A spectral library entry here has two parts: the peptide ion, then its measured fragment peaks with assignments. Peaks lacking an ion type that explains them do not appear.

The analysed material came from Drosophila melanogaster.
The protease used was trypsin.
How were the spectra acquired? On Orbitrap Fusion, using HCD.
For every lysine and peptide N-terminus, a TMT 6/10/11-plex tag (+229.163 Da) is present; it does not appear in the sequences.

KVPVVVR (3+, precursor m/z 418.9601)
230.170, 100 tag ion
175.119, 50 y1
441.812, 48 b4²⁺
343.752, 38 b2²⁺
569.377, 38 y5
294.217, 27 b1²⁺
491.347, 15 b5²⁺
296.197, 14 internal-VPV
668.445, 11 y6
158.092, 9 y1-NH3
257.161, 8 y2-NH3
392.278, 8 b3²⁺
587.428, 7 b1
373.255, 7 y3
552.350, 6 y5-NH3
433.297, 6 b4-NH3²⁺
472.324, 5 y4
395.265, 5 internal-VPVV
356.229, 4 y3-NH3
274.187, 4 y2
686.496, 3 b2
ID confidence: firm

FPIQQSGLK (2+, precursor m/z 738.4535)
230.170, 100 tag ion
1099.667, 55 y8
377.238, 55 b1
349.243, 36 a1
376.275, 33 y1
633.413, 28 y4
761.472, 17 y5
546.381, 17 y3
889.531, 15 y6
587.375, 9 b3
715.434, 9 b4
872.503, 9 y6-NH3
183.149, 9 internal-PI-CO
489.359, 8 y2
339.202, 8 internal-PIQ
474.291, 6 b2
843.493, 6 b5
744.444, 6 y5-NH3
559.380, 6 a3
1002.614, 6 y7
211.144, 4 internal-PI
1082.642, 4 y8-NH3
987.547, 3 b7
930.526, 3 b6
467.261, 3 internal-PIQQ
871.518, 3 y6-H2O
687.439, 3 a4
436.263, 3 y6-H2O²⁺
550.337, 3 y8²⁺
729.940, 3 precursor-NH3²⁺
743.462, 3 y5-H2O
815.498, 2 a5
257.124, 2 internal-QQ
120.081, 2 F immonium
1081.656, 2 y8-H2O
611.315, 2 internal-PIQQSG
242.150, 2 internal-IQ
554.293, 1 internal-PIQQS
ID confidence: firm

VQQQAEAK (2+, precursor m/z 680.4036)
230.170, 100 tag ion
329.239, 48 b1
447.313, 41 y2
301.244, 37 a1
457.297, 37 b2
647.393, 34 y4
913.495, 32 b6
376.276, 31 y1
1031.569, 30 y7
713.415, 28 b4
671.891, 26 precursor-NH3²⁺
585.356, 25 b3
576.356, 23 y3
775.452, 23 y5
784.452, 19 b5
903.511, 18 y6
984.532, 14 b7
1014.543, 12 y7-NH3
557.361, 10 a3
885.500, 10 y6-H2O
685.419, 9 a4
886.483, 8 y6-NH3
758.424, 7 y5-NH3
429.302, 6 a2
671.399, 5 precursor-H2O²⁺
1013.559, 5 y7-H2O
257.124, 4 internal-QQ
756.457, 4 a5
757.439, 4 y5-H2O
507.283, 3 y7-H2O²⁺
558.345, 3 y3-H2O
896.469, 2 b6-NH3
385.183, 2 internal-QQQ
956.539, 2 a7
311.135, 1 internal-QAE-H2O
696.388, 1 b4-NH3
329.146, 1 internal-QAE
767.425, 1 b5-NH3
967.506, 1 b7-NH3
ID confidence: firm

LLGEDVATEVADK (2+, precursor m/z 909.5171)
230.170, 100 tag ion
376.275, 70 y1
757.429, 61 b5
343.254, 49 b1
315.259, 23 a1
456.338, 22 b2
562.339, 21 y3
856.497, 19 b6
1157.624, 18 b9
927.534, 17 b7
491.302, 16 y2
962.535, 15 y7
661.408, 15 y4
891.498, 14 y6
1061.603, 14 y8
642.402, 14 b4
1442.756, 11 b12
1362.693, 10 y11
1028.582, 9 b8
513.359, 9 b3
1475.777, 9 y12
1256.692, 9 b10
790.450, 8 y5
1176.629, 7 y9
614.407, 6 a4
1139.614, 6 b9-H2O
428.343, 5 a2
900.509, 5 precursor-H2O²⁺
828.503, 4 a6
1327.730, 3 b11
415.182, 3 internal-LGED
1129.631, 3 a9
1305.667, 2 y10
772.439, 2 y5-H2O
302.098, 2 internal-GED
899.538, 1 a7
1000.588, 1 a8
401.203, 1 internal-VATE
1228.699, 1 a10
231.097, 1 internal-TE
473.292, 1 y2-H2O
1344.684, 1 y11-H2O
944.523, 1 y7-H2O
ID confidence: firm

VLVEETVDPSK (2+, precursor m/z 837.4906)
560.360, 100 y3
230.170, 37 tag ion
1114.619, 29 b8
442.323, 28 b2
329.238, 28 b1
541.391, 17 b3
301.244, 14 a1
670.434, 14 b4
376.276, 14 y1
799.477, 12 b5
900.524, 10 b6
675.388, 9 y4
1133.589, 5 y8
875.504, 5 y6
463.308, 4 y2
999.593, 4 b7
1345.741, 4 y10
1004.547, 4 y7
981.582, 3 b7-H2O
513.396, 3 a3
1232.657, 3 y9
414.328, 3 a2
774.456, 3 y5
882.514, 3 b6-H2O
771.482, 3 a5
542.350, 3 y3-H2O
642.439, 2 a4
872.529, 2 a6
828.485, 2 precursor-H2O²⁺
1096.609, 2 b8-H2O
ID confidence: firm

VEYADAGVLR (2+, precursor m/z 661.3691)
515.330, 100 y5
807.409, 59 b5
230.170, 55 tag ion
935.468, 49 b7
175.119, 47 y1
458.281, 36 b2
329.238, 19 b1
301.243, 19 a1
993.500, 19 y9
271.176, 17 y2-NH3
864.458, 16 y8
1034.536, 14 b8
621.345, 14 b3
692.382, 12 b4
878.446, 10 b6
430.286, 10 a2
158.092, 9 y1-NH3
1006.542, 7 a8
228.134, 7 internal-AGV
701.394, 6 y7
288.203, 5 y2
630.357, 5 y6
593.350, 4 a3
444.293, 4 y4
498.303, 3 y5-NH3
975.489, 3 y9-H2O
350.134, 3 internal-YAD
652.364, 2 precursor-H2O²⁺
613.329, 2 y6-NH3
664.387, 2 a4
244.093, 2 internal-DAG
187.071, 2 internal-AD
370.245, 2 y3-NH3
157.108, 2 y1-H2O
427.266, 2 y4-NH3
136.076, 2 Y immonium
343.161, 2 internal-DAGV
907.473, 2 a7
315.130, 2 internal-ADAG
ID confidence: firm